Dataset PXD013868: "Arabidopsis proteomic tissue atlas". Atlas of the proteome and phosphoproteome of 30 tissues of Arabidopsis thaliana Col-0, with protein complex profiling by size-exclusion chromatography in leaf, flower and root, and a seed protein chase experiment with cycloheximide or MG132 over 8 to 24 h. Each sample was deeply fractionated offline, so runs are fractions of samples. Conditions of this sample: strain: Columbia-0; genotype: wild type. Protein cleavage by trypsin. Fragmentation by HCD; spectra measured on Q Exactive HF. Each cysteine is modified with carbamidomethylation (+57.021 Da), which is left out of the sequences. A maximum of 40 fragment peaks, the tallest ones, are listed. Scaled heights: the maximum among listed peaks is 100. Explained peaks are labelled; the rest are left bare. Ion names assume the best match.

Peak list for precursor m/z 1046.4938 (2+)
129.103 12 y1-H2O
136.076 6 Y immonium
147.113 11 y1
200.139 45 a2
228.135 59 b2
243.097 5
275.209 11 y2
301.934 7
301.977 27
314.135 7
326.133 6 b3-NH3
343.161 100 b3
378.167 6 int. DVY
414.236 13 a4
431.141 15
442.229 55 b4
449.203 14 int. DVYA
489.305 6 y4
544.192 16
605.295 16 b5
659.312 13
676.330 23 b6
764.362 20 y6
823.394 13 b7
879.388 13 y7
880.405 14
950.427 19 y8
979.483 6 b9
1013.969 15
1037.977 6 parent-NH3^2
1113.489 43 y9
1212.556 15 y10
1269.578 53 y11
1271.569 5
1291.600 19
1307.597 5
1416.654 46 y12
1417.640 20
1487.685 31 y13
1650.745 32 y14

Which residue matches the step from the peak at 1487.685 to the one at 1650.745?
The spacing comes out at 163.060. That corresponds to tyrosine (Y), residue mass 163.063.

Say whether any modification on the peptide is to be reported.
No modifications to list.

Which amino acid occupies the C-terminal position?
It is lysine (K).

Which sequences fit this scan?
{"NIDVYAFGVYADCDDVKK": "very high, 99%"}

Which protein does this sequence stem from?
Fatty-acid-binding protein 1 (FAP1, Q9M1X2), residues 112 to 129.

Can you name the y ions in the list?
y1, y2, y4, y6, y7, y8, y9, y10, y11, y12, y13 and y14.

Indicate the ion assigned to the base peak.
The ion b3 gives the peak at m/z 343.161; it corresponds to the first 3 residues (NID), charge 1+.